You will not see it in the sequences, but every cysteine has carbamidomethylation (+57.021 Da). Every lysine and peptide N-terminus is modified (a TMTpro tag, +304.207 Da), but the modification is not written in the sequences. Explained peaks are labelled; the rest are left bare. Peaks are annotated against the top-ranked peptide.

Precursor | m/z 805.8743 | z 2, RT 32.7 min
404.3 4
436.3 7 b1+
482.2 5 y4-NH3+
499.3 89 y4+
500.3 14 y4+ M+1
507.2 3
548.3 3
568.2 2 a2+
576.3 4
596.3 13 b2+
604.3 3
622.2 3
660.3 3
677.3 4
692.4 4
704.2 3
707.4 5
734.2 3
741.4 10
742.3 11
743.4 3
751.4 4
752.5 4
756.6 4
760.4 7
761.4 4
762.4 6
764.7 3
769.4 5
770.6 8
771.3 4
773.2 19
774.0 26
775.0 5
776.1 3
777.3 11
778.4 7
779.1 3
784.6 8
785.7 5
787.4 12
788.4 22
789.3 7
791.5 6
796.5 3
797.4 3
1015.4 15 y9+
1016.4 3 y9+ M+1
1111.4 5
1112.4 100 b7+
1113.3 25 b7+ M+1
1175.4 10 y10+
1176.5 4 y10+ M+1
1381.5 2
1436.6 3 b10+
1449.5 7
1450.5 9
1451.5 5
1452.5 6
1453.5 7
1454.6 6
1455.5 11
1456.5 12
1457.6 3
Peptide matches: {"MCPGCSDPVQR": "90%"}
Molecular formula: C58[13C]7H108N18[15N]2O21S3
Calculated mass: 1609.7336 Da
Precursor error: +0.3 ppm
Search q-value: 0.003
Taxon: Homo sapiens
Precursor neutral mass: 1609.734 Da
Order not fixed by the main ion series: P3-D7, P8-Q10

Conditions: The sample comes from Homo sapiens. The digestion used trypsin. Measured on Orbitrap Eclipse (CID). Fragment tolerance: 0.5 m/z.